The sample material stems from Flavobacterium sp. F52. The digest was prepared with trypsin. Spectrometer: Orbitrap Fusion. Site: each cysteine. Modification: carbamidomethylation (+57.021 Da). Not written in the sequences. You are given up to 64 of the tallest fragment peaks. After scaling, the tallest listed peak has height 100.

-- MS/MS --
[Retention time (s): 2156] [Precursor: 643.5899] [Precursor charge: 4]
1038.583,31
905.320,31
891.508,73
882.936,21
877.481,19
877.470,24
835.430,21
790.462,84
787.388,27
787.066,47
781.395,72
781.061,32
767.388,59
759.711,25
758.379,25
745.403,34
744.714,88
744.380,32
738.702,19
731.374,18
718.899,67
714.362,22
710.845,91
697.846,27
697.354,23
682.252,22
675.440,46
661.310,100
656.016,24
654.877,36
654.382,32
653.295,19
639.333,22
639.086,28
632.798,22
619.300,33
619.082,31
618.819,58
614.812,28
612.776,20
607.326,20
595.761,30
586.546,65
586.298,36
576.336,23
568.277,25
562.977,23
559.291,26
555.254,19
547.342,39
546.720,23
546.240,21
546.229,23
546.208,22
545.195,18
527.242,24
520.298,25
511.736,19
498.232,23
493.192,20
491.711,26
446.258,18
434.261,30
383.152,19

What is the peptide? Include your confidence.
VIQHEYDHIEGVLFTDKISSLK
Probability correct: 0.99

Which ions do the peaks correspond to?
y4 434.261
y8^2 446.258
b8^2 511.736
int. HEYD 545.195
y5 547.342
y15^3 562.977
b9^2 568.277
y10^2 576.336
b5 607.326
y21^4 618.819
b10^2 632.798
precursor-18^4 639.086
precursor-17^4 639.333
y12^2 654.382
b11^2 661.310
y6 675.440
b12^2 710.845
y13^2 718.899
y19^3 744.380
b13-18^2 758.379
b13^2 767.388
y20^3 787.066
y7 790.462
b15-17^2 882.936
y8 891.508
y9 1038.583